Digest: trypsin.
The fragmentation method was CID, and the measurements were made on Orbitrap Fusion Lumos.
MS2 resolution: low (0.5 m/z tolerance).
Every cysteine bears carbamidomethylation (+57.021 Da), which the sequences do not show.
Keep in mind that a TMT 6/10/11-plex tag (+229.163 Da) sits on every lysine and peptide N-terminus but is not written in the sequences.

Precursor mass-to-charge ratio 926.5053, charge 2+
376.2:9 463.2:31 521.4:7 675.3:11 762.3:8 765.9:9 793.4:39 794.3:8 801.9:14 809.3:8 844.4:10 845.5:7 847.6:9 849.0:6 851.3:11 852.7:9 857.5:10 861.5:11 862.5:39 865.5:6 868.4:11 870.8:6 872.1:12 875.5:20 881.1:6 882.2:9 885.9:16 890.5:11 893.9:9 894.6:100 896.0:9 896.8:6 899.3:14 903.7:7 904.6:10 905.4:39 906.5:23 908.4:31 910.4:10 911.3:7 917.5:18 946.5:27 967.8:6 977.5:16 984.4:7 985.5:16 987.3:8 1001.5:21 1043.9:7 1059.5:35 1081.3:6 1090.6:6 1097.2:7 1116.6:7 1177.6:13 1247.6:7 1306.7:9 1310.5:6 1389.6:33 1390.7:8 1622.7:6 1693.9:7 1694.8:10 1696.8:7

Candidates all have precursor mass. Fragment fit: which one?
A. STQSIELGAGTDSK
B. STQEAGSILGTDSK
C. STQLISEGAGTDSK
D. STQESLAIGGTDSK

Select D (STQESLAIGGTDSK). Matched b and y ions per candidate: 7 for A, 9 for B, 5 for C and 15 for D.

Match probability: 99%
What each peak is: 376.2: y1, 463.2: y2, 675.3: b4, 762.3: b5, 793.4: y6, 794.3: y6 isotope, 857.5: b6-H2O, 875.5: b6, 906.5: y7, 917.5: p-H2O 2+, 946.5: b7, 977.5: y8, 1059.5: b8, 1090.6: y9, 1116.6: b9, 1177.6: y10, 1306.7: y11, 1389.6: b12, 1390.7: b12 isotope